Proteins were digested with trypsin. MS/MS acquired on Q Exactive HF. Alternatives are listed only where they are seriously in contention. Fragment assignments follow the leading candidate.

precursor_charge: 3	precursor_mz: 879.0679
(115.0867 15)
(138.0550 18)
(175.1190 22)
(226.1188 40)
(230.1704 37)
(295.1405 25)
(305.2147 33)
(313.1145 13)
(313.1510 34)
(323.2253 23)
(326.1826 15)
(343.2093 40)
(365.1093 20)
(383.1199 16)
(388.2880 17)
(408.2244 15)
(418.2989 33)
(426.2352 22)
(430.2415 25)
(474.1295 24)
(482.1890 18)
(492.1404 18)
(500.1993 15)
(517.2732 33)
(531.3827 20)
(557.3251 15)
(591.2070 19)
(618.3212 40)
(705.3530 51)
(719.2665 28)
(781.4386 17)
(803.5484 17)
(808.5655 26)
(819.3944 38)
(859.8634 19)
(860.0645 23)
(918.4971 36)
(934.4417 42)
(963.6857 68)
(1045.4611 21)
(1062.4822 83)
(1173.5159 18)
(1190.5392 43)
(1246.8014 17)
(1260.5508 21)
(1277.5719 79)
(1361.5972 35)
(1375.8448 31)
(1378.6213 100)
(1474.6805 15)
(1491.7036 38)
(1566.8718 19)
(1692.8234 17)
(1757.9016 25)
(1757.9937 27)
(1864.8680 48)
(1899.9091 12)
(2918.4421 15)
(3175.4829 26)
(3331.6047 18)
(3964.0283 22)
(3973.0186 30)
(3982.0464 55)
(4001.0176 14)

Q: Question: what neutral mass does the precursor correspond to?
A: Evaluating 3 × (m/z − 1.00728) gives 2634.182 Da.

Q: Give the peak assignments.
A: 175.1190 y1 +R; 343.2093 y3 +PA; 430.2415 y4 +S; 517.2732 y5 +S; 618.3212 y6 +T; 705.3530 y7 +S; 819.3944 y8 +N; 1062.4822 y10 +EN; 1190.5392 y11 +Q; 1277.5719 y12 +S; 1378.6213 y13 +T; 1491.7036 y14 +L; 492.1404 b4; 591.2070 b5 +V; 719.2665 b6 +Q; 326.1826 y3-NH3; 1045.4611 y10-NH3; 1173.5159 y11-NH3; 1260.5508 y12-NH3; 1361.5972 y13-NH3; 1474.6805 y14-NH3; 1899.9091 y18-NH3; 474.1295 b4-H2O; 226.1188 int QP; 295.1405 int PQS-H2O; 313.1510 int PQS; 426.2352 int PQSL

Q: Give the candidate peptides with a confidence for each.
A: EDSC[+57.0215]VQPQSLLTSQENNSTSSPAR
Estimated confidence: 99%